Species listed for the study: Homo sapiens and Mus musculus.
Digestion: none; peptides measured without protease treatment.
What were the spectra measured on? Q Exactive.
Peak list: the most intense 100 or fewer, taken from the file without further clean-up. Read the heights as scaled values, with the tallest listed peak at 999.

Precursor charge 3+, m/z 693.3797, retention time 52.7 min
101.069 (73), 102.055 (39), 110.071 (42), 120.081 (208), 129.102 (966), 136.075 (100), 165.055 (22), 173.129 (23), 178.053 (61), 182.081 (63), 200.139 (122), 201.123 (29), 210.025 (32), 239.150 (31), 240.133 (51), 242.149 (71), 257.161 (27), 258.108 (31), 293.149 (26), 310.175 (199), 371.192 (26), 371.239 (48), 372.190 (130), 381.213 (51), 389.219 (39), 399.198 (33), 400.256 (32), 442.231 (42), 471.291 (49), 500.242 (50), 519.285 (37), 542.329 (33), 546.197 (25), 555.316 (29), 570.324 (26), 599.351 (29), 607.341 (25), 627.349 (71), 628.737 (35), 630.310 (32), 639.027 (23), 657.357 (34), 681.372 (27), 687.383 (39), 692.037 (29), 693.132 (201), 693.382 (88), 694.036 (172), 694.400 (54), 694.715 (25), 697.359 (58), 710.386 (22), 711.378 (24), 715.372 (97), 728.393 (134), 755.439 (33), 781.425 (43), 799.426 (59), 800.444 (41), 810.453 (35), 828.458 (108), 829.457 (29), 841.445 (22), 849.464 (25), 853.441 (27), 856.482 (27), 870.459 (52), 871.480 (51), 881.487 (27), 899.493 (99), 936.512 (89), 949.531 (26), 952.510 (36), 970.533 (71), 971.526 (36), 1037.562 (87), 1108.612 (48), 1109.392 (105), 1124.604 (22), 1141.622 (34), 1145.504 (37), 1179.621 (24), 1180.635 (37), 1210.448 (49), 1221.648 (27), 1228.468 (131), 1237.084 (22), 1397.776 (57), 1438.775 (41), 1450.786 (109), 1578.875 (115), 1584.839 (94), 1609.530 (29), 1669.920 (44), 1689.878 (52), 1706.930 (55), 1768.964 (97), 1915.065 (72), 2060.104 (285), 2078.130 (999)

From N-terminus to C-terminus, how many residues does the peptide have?
Length: 19 residues.

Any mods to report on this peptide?
Yes. The peptide carries the following: cyclisation to pyroglutamate on the N-terminus.

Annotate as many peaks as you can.
- 182.081: y1
- 310.175: y2
- 381.213: y3
- 936.512: y8
- 1037.562: y9
- 519.285: y9^2
- 1108.612: y10
- 1179.621: y11
- 1450.786: y14
- 1578.875: y15
- 1706.930: y16
- 607.341: y17^3
- 372.190: b3
- 500.242: b4
- 715.372: b6
- 828.458: b7
- 899.493: b8
- 970.533: b9
- 728.393: b14^2
- 1584.839: b15
- 849.464: b16^2
- 1768.964: b17
- 293.149: y2-NH3
- 781.425: y15-NH3^2
- 1689.878: y16-NH3
- 697.359: b6-H2O
- 810.453: b7-H2O
- 881.487: b8-H2O
- 952.510: b9-H2O
- 1124.604: b11-H2O
- 1438.775: b14-NH3
- 687.383: precursor-H2O^3
- 693.382: precursor^3
- 2078.130: precursor
- 371.192: internal-QEL
- 389.219: internal-FLQ
- 400.256: internal-KSLA
- 442.231: internal-QELA
- 101.069: imm. Q
- 102.055: imm. E
- 120.081: imm. F
- 136.075: imm. Y
- 829.457: b7 iso1

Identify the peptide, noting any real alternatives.
[-17.0265]-QFLQKSLAAATGKQELAKY - 0.99